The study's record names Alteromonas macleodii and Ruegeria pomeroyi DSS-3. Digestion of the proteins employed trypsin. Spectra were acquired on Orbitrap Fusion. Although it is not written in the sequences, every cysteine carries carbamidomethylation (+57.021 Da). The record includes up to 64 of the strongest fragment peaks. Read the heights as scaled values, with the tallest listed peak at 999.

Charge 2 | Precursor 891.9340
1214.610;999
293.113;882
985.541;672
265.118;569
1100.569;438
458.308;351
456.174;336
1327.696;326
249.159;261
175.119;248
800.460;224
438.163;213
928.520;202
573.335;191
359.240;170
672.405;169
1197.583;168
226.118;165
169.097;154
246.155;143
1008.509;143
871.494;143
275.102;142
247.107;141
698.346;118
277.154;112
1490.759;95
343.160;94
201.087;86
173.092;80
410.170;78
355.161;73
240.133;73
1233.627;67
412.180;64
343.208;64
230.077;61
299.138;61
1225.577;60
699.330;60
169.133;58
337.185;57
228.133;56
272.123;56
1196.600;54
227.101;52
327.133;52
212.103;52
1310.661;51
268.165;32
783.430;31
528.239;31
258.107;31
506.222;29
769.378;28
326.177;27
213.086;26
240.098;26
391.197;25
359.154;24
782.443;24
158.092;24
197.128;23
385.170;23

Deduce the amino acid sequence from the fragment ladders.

From precursor m/z 891.9340 and charge 2+, the neutral mass comes to 1781.853 Da.

Starting from water plus a proton (19.018), the y series reads from the C-terminus:
y1 175.119: +156.101 = R
y2 246.155: +71.036 = A
y3 359.240: +113.085 = L/I
y4 458.308: +99.068 = V
y5 573.335: +115.027 = D
y6 672.405: +99.070 = V
y7 800.460: +128.055 = Q
y8 871.494: +71.034 = A
y9 928.520: +57.026 = G
y10 985.541: +57.021 = G
y11 1100.569: +115.028 = D
y12 1214.610: +114.041 = N
y13 1327.696: +113.086 = L/I
y14 1490.759: +163.063 = Y
From the last y ion up to MH+: 292.10 = a gap that could be E + Y

b ladder as read from the N-terminus, with a proton (1.007) as the base:
b2 293.113: +292.106 = a gap that could be E + Y
b3 456.174: +163.061 = Y

What the steps support is <292.106>YLNDGGAQVDVLAR; they leave the rest open. L = Leu or Ile.

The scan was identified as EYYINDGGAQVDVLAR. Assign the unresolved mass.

292.106: EY, 292.106 by calculation
Whole peptide: calculated 1781.858 Da, measured 1781.853.

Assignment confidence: secure
Peak assignments:
y1-NH3	158.092
y1	175.119
internal-IN	228.133
internal-ND	230.077
y2	246.155
internal-YI-CO	249.159
a2	265.118
b2-H2O	275.102
internal-YI	277.154
b2	293.113
internal-YY-CO	299.138
internal-YY	327.133
internal-IND	343.160
y3	359.240
internal-YIN	391.197
b3-H2O	438.163
b3	456.174
y4	458.308
internal-YIND	506.222
y5	573.335
y6	672.405
y7-H2O	782.443
y7-NH3	783.430
y7	800.460
y8	871.494
y9	928.520
y10	985.541
y11	1100.569
y12-H2O	1196.600
y12-NH3	1197.583
y12	1214.610
y13-NH3	1310.661
y13	1327.696
y14	1490.759